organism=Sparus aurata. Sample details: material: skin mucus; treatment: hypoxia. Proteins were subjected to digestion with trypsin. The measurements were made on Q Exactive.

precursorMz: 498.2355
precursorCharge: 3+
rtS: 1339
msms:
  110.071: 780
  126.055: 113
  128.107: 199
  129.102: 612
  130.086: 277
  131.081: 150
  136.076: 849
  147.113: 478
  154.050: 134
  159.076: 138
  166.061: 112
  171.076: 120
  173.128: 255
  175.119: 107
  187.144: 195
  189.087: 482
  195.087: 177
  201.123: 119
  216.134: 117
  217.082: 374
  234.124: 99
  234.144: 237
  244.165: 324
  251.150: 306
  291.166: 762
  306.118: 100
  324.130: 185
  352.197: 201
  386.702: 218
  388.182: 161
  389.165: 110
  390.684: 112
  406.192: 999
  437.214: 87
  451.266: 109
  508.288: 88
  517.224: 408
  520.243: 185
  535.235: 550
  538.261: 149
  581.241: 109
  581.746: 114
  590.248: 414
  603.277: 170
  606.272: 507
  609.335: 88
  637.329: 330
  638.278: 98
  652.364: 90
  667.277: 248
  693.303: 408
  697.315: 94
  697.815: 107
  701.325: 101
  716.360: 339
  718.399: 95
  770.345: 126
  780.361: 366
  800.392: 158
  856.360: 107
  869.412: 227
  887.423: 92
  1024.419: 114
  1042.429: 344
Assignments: [(406.192, "y4"), (136.076, "Imm-Y"), (110.071, "Imm-H"), (291.166, "y3"), (129.102, "y1-18"), (535.235, "y5"), (606.272, "y6"), (147.113, "y1"), (590.248, "y11^2+"), (517.224, "y5-18"), (693.303, "y7"), (1042.429, "y10"), (637.329, "b6"), (251.150, "IH internal"), (130.086, "y1-17"), (173.128, "a2"), (234.144, "y2"), (869.412, "b8-18"), (352.197, "TIH internal"), (324.130, "HGE internal"), (195.087, "y4-17^2+"), (388.182, "y4-18"), (800.392, "b7"), (131.081, "SA-28 internal"), (159.076, "SA internal"), (201.123, "b2"), (216.134, "y2-18"), (581.746, "y11-18^2+ isotope"), (1024.419, "y10-18"), (389.165, "y4-17"), (451.266, "b4"), (581.241, "y11-18^2+"), (856.360, "y8"), (697.815, "y13^2+ isotope"), (306.118, "HGE-18 internal"), (638.278, "y12-17^2+"), (697.315, "y13^2+"), (887.423, "b8"), (508.288, "b5"), (609.335, "a6"), (437.214, "IHGE internal")]
Putative peptide: VTIHGEYSAEN[Deamidated]GSK (0.99)
Elemental formula: C63H97N17O25
Calculated mass: 1491.6842 Da
Precursor error: +0.3 ppm
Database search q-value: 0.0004
Source protein: Calpain-1 catalytic subunit-like (LOC115565931, A0A671WT99)
Location: 388-401
Organism: Sparus aurata
Order not shown by the fragments: none